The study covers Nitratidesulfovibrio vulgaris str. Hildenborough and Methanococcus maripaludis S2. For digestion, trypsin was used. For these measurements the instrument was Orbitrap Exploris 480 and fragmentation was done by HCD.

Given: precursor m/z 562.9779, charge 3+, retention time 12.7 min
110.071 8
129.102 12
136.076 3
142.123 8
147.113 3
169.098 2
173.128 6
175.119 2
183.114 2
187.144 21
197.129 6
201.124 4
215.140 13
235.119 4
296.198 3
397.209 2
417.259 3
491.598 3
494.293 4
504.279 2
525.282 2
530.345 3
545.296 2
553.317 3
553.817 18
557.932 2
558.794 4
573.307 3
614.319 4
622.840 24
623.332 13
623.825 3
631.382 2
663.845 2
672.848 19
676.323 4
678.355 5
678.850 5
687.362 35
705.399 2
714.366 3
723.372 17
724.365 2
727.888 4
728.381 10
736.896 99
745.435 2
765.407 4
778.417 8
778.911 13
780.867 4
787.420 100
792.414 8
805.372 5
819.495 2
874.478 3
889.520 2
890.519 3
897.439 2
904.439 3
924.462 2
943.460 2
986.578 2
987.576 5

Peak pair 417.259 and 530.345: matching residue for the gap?
A gap of 113.086 fits leucine or isoleucine (L/I), residue mass 113.084.

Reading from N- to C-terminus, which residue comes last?
Lysine (K).

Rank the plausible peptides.
ITVEVRDENTINRK [99%]

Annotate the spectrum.
y1-H2O: 129.10
y1: 147.11
internal TV-CO: 173.13
internal TV-H2O: 183.11
a2: 187.14
b2-H2O: 197.13
internal TV: 201.12
b2: 215.14
b3-H2O: 296.20
y3: 417.26
y12+++: 491.60
y13+++: 525.28
y4: 530.35
y9++: 573.31
y10++: 622.84
y11-H2O++: 678.36
y11-NH3++: 678.85
y11++: 687.36
y12-H2O++: 727.89
y12-NH3++: 728.38
y12++: 736.90
y6: 745.44
y13-H2O++: 778.42
y13-NH3++: 778.91
y13++: 787.42
y7: 874.48